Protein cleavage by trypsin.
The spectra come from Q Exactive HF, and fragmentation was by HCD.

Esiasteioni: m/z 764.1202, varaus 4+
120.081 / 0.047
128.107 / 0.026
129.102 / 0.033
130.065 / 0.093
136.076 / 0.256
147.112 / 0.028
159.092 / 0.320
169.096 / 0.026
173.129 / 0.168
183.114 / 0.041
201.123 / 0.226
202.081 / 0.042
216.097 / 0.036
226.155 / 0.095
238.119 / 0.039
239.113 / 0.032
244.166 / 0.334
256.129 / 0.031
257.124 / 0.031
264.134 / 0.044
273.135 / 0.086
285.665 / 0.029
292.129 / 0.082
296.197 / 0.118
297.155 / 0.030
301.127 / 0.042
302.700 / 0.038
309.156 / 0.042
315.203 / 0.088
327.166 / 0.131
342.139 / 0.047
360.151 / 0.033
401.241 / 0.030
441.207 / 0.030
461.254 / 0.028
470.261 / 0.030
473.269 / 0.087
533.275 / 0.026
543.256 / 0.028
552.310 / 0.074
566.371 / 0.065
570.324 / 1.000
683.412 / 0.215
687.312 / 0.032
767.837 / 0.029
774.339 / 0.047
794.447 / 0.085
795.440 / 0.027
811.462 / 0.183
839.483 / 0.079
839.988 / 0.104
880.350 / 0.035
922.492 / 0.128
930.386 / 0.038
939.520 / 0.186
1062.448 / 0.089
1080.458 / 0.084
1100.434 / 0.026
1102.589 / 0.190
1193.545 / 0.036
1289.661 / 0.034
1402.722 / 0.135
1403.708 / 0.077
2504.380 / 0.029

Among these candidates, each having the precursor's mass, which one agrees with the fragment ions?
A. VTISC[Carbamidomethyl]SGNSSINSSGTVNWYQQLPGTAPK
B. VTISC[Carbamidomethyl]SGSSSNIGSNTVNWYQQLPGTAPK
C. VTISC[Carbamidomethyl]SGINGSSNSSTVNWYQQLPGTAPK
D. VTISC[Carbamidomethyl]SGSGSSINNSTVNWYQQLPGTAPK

(B)

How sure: near certain
Labelled peaks:
129.10 → y1-H2O
136.08 → Y immonium
147.11 → y1
159.09 → W immonium
169.10 → int(AP)
173.13 → a2
183.11 → b2-H2O
201.12 → b2
202.08 → int(SN)
216.10 → int(NT)
226.16 → y2-H2O
238.12 → int(PGT-H2O)
244.17 → y2
256.13 → int(PGT)
257.12 → int(QQ)
264.13 → int(YQ-CO)
273.14 → int(NW-CO)
285.67 → y6 2+
292.13 → int(YQ)
296.20 → b3-H2O
301.13 → int(NW)
315.20 → y3
327.17 → int(PGTA)
360.15 → int(GSNT)
401.24 → b4
461.25 → y9-H2O 2+
470.26 → y9 2+
473.27 → y5
533.28 → int(YQQL)
543.26 → b5-H2O
552.31 → y6-H2O
570.32 → y6
683.41 → y7
687.31 → b7-H2O
774.34 → b8-H2O
794.45 → y8-NH3
811.46 → y8
922.49 → y9-NH3
939.52 → y9
1062.45 → b11-H2O
1080.46 → b11
1102.59 → y10
1193.55 → b12
1402.72 → y12